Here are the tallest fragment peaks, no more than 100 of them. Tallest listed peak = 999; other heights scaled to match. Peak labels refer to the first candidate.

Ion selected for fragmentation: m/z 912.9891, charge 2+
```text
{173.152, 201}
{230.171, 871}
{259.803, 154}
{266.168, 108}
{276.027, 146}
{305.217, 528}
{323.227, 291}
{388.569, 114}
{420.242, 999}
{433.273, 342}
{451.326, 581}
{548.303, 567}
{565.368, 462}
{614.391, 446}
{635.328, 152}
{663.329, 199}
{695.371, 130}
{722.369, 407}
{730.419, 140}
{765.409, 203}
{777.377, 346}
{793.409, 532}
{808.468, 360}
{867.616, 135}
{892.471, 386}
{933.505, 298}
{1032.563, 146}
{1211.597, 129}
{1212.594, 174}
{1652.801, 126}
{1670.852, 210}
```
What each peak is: 451.326: y1, 614.391: y2, 933.505: y5, 1032.563: y6, 433.273: b1, 548.303: b2, 635.328: b3, 722.369: b4, 793.409: b5, 892.471: b6, 1211.597: b9, 765.409: a5, 305.217: whole tag, 1212.594: b9 13C
First choice: (tmtpro)-QDSSAVGFDYK(tmtpro) (prob. 99%)
Modifications: a TMTpro tag on the N-terminus and a TMTpro tag on K11
Chemical formula: C69[13C]14H127N15[15N]4O26
Error: +4.7 ppm
Intensity explained: 49%
Backbone bonds with an ion: 8 of 10
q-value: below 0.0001
Species: Mus musculus
Precursor neutral mass: 1823.964 Da

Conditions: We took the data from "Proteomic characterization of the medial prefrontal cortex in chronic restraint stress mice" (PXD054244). The sample comes from Mus musculus. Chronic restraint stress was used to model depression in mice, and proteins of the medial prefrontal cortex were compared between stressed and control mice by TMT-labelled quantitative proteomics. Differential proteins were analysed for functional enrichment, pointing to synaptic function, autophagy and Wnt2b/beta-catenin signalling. Experimental condition: material: medial prefrontal cortex. Digestion enzyme: trypsin. The instrument used was Orbitrap Fusion Lumos.